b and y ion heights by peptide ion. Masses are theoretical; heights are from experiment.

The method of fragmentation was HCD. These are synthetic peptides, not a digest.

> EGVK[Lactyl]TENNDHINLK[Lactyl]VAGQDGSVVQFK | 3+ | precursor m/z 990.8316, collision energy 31
147.113	16	y1
187.071	50	b2
261.158	1	y4^2
286.140	21	b3
294.181	39	y2
422.240	49	y3
486.256	22	b4
521.308	53	y4
532.772	1	y10^2
587.304	13	b5
598.763	2	b10^2
617.825	4	y12^2
620.377	21	y5
655.305	3	b11^2
707.409	5	y6
712.326	17	b12^2
716.346	4	b6
764.430	46	y7
768.868	10	b13^2
830.389	4	b7
868.926	13	b14^2
879.457	40	y8
918.460	4	b15^2
953.979	1	b16^2
956.518	3	y17^2
982.490	3	b17^2
1007.516	19	y9
1014.031	2	y18^2
1046.519	3	b18^2
1059.459	2	b9
1064.537	84	y10
1071.053	1	y19^2
1128.074	7	y20^2
1132.543	2	b20^2
1135.574	100	y11
1192.596	6	y21^2
1196.518	7	b10
1225.593	1	b22^2
1234.643	66	y12
1243.120	33	y22^2
1309.602	7	b11
1343.178	9	y23^2
1392.712	2	y24^2
1421.223	1	y25^2
1423.645	8	b12
1434.759	10	y13
1536.729	29	b13
1547.843	2	y14
1661.886	7	y15
1736.845	1	b14
1774.970	1	y16
1835.913	1	b15
1906.950	2	b16
1912.029	1	y17

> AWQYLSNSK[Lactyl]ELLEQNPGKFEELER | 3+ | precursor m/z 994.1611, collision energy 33
175.119	97	y1
258.124	73	b2
304.162	16	y2
386.182	53	b3
417.246	14	y3
546.288	10	y4
549.246	21	b4
552.788	16	y9^2
675.331	23	y5
794.902	12	y13^2
822.399	52	y6
851.444	20	y14^2
1007.516	23	y8
1059.539	12	y17^2
1104.568	100	y9
1116.561	11	y18^2
1160.077	74	y19^2
1216.619	56	y20^2
1218.611	45	y10
1298.151	34	y21^2
1346.670	38	y11
1475.713	44	y12
1588.797	29	y13
1701.881	21	y14
1830.923	17	y15

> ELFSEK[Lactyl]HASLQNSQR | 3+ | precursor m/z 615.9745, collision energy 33
175.119	41	y1
243.134	28	b2
303.178	6	y2
390.202	20	b3
390.210	20	y3
504.252	50	y4
520.765	49	y9^2
607.806	2	b10^2
620.823	43	y10^2
632.311	52	y5
685.345	14	y11^2
728.857	92	b12^2
728.861	92	y12^2
745.395	31	y6
772.373	14	b13^2
802.395	70	y13^2
832.427	88	y7
858.937	3	y14^2
903.464	100	y8
1040.523	60	y9
1101.521	4	b9
1240.639	9	y10